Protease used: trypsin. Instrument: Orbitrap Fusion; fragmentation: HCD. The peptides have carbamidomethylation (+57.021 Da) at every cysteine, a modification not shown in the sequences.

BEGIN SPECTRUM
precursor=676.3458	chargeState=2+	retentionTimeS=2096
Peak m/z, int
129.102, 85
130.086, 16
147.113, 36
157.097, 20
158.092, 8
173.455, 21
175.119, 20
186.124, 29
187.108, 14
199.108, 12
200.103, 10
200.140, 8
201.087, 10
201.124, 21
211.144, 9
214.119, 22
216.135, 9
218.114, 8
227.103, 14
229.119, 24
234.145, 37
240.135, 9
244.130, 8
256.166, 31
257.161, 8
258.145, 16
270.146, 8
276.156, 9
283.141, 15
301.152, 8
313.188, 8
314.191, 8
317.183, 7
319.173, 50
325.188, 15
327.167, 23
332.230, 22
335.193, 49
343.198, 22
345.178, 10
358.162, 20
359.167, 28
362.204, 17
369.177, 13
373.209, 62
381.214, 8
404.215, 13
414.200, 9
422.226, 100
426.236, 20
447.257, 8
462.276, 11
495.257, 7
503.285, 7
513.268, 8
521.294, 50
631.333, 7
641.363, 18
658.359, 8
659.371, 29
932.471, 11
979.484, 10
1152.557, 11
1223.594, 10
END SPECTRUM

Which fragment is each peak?
129.102 y_1-18, 130.086 y_1-17, 147.113 y_1, 200.140 b_2, 240.135 b_3-17, 257.161 b_3, 258.145 y_2-18, 276.156 y_2, 373.209 y_3, 932.471 y_9, 979.484 b_10, 1152.557 y_11, 1223.594 y_12

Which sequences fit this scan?
KAGYGSISSQPEK (confidence 0.99)

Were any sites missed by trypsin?
Missed cleavage count: 1; located after K1.